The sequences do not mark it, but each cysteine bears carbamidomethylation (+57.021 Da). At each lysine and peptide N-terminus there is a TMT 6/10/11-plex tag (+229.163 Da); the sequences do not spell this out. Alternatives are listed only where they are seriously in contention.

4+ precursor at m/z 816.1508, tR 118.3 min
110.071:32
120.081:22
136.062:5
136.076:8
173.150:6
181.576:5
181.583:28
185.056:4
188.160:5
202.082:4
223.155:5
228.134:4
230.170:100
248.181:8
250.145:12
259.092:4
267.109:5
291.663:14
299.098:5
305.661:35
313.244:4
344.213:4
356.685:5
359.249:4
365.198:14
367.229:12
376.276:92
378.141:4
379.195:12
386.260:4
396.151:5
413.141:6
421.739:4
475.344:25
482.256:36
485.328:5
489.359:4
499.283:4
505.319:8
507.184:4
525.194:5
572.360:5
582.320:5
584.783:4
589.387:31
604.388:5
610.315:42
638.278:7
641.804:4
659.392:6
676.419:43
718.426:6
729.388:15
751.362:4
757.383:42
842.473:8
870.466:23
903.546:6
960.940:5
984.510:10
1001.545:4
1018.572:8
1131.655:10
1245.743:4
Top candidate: HDQFINS(ph)DNLEEEHILDNLSNVK, 0.99
Molecular formula: C132[13C]8H220N35[15N]2O50P | Mass error: -0.5 ppm | Intensity explained: 77% | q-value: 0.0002 | Protein's organism: Plasmodium falciparum | Residues whose order the peaks leave open: S7-I15, N18-L19
Identified fragments: immonium H 110.071 | immonium F 120.081 | int(SN) 202.082 | int(IN) 228.134 | whole tag 230.170 | int(EE) 259.092 | int(EH) 267.109 | b3²⁺ 305.661 | y1-NH3 359.249 | b1 367.229 | y1 376.276 | int(EEH-H2O) 378.141 | b4²⁺ 379.195 | int(EEH) 396.151 | y2 475.344 | b2 482.256 | int(EEEH) 525.194 | y3-NH3 572.360 | a3 582.320 | b8-H3PO4²⁺ 584.783 | y3 589.387 | b3 610.315 | b9-H3PO4²⁺ 641.804 | y4-NH3 659.392 | y4 676.419 | a4 729.388 | b4 757.383 | a5 842.473 | b5 870.466 | y6 903.546 | b6 984.510 | y7-NH3 1001.545 | y7 1018.572 | y8 1131.655

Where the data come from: The biological material was derived from Plasmodium falciparum 3D7. Experimental condition: strain: 3D7 DiCre PP7-HA:loxP; material: schizonts (saponin-lysed parasite pellet); medium: RPMI 1640 with Albumax II in human erythrocytes; extract: SMOAC phosphopeptide enrichment, basic reversed-phase fractionation; tmt channels: vehicle (DMSO) vs rapamycin-induced PP7 disruption, 5 each; fraction: fraction 4. Proteolysis: trypsin. Spectra were acquired by HCD fragmentation; the instrument was Orbitrap Eclipse.